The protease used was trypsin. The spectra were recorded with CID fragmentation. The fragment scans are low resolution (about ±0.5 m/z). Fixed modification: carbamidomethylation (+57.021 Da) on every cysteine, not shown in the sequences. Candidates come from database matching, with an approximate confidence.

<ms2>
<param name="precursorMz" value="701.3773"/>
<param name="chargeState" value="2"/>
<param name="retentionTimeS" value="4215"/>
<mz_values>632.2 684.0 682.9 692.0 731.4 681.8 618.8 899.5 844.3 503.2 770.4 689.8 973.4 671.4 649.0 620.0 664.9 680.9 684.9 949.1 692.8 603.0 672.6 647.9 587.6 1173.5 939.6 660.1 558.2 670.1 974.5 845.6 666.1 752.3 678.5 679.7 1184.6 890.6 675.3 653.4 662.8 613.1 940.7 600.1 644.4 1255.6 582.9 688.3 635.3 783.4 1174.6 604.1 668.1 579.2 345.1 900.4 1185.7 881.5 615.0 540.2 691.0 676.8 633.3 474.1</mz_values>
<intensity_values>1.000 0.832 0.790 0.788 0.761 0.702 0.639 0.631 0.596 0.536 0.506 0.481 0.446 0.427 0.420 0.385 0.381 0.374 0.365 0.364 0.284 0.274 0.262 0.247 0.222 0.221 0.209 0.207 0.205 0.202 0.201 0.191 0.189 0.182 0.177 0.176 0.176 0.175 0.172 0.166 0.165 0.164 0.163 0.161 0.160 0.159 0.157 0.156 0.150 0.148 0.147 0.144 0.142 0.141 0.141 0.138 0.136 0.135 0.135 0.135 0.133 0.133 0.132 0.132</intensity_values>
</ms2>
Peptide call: DLSLELVEN[Deamidated]GLAK
Conf.: 90%
Other contenders: none close
Error: +0.1 ppm | Intensity explained: 40% | Bond coverage: 8 of 12 | Measured neutral mass: 1400.740 Da | Order taken from the database: D1-L2, S3-L4, N9-L11
What each peak is: {"503.2": "y5", "632.2": "y6", "731.4": "y7", "844.3": "y8", "973.4": "y9", "1173.5": "y11", "558.2": "b5", "671.4": "b6", "770.4": "b7", "899.5": "b8", "1184.6": "b11", "1255.6": "b12", "540.2": "b5-H2O", "653.4": "b6-H2O", "752.3": "b7-H2O", "692.0": "prec-H2O²⁺", "633.3": "y6 M+1", "900.4": "b8 M+1", "974.5": "y9 M+1", "1174.6": "y11 M+1", "1185.7": "b11 M+1"}